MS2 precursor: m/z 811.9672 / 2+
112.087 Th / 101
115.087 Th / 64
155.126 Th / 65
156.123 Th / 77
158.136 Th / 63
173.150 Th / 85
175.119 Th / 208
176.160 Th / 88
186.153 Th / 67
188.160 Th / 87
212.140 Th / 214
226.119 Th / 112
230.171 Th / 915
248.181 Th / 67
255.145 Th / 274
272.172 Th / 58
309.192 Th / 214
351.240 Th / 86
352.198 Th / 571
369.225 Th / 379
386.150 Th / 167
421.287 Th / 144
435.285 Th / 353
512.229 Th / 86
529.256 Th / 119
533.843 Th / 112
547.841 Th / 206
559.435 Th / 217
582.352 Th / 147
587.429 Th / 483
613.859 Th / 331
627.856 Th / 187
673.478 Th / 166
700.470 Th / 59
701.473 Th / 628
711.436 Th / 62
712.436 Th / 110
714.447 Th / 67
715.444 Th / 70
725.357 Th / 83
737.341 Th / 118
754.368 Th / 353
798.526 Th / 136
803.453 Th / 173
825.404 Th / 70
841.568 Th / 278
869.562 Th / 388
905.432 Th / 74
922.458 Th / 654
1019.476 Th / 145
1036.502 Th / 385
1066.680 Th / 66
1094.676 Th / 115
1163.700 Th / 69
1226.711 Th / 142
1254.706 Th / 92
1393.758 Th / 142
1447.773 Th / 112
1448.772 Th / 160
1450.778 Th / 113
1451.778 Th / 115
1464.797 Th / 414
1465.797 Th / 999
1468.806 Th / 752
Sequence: (tmt)-K(tmt)NPAPQC(cam)PPR (0.99)
Monoisotopic mass: 1621.9128 Da
Share of listed intensity explained: 59%
Backbone bonds with an ion: 8 of 9
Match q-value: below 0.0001
Source protein: Ryanodine receptor 1 (Ryr1, E9PZQ0)
Organism: Mus musculus
Fragment ions: 230.171 [tag ion], 922.458 [y8], 701.473 [b2], 352.198 [y3-NH3], 587.429 [b1], 869.562 [b4], 1036.502 [y9], 369.225 [y3], 754.368 [y6], 841.568 [a4], 255.145 [y2-NH3], 559.435 [a1], 175.119 [y1], 547.841 [b6^2], 627.856 [b7^2], 803.453 [prec-NH3^2], 386.150 [int. PQC(cam)], 673.478 [a2], 1019.476 [y9-NH3], 1226.711 [a7], 798.526 [b3], 529.256 [y4], 737.341 [y6-NH3], 1094.676 [b6], 226.119 [int. PQ], 112.087 [immonium R-NH3], 1254.706 [b7], 512.229 [y4-NH3], 905.432 [y8-NH3], 825.404 [y7], 1066.680 [a6], 272.172 [y2]

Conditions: The sample was obtained from Mus musculus. Sample conditions: material: skeletal muscle. The protease here was trypsin. Measurements were performed with Q Exactive HF as the instrument.